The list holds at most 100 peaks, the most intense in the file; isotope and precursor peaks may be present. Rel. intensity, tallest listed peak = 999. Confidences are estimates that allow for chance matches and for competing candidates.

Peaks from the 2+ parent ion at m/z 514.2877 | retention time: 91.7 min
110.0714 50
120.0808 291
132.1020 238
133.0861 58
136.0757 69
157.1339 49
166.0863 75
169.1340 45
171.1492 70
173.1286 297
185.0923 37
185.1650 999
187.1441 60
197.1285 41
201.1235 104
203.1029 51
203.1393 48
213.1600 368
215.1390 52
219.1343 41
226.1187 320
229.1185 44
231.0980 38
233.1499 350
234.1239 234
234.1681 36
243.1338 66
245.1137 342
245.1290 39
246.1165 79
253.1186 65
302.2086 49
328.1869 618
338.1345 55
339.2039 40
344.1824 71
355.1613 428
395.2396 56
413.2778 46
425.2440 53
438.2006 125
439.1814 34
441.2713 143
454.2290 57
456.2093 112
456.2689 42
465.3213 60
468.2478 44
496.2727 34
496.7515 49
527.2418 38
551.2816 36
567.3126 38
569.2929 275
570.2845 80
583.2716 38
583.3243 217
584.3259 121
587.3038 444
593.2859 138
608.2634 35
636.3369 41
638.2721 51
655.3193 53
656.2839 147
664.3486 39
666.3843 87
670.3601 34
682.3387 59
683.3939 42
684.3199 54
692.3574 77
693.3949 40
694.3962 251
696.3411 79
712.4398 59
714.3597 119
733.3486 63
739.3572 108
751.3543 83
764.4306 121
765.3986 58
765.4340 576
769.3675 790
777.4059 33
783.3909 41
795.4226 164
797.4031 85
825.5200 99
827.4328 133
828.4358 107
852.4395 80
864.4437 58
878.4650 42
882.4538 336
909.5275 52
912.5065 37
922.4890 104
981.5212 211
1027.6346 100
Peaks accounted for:
ion	m/z
y1 +L	132.1020
y2 +T	233.1499
y5 +PQE	587.3038
b2 +VL	213.1600
b3 +D	328.1869
b4 +L	441.2713
b6 +PQ	666.3843
b7 +E	795.4226
y2-H2O	215.1390
y3-H2O	344.1824
y5-H2O	569.2929
y7-H2O	797.4031
b8-H2O	878.4650
a2	185.1650
a4	413.2778
int(LPQ)	339.2039
int(PQE)	355.1613
int(DLPQ)	454.2290
int(PQET)	456.2093
int(LPQE)	468.2478
Best candidate: VLDLPQETL
Confidence in the match: 0.99
PTMs: none
Formula: C46H78N10O16
Calculated mass: 1026.5597 Da
Precursor error: +1.1 ppm
Intensity explained: 36%
Measured neutral mass: 1026.561 Da
Stretches of unproven order: V1-L2, P5-Q6

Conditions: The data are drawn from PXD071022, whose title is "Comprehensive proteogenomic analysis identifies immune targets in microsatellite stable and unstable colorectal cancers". The sample material stems from Homo sapiens. No enzymatic digestion preceded the measurement of these peptides. Measurements were performed with Orbitrap Ascend as the instrument.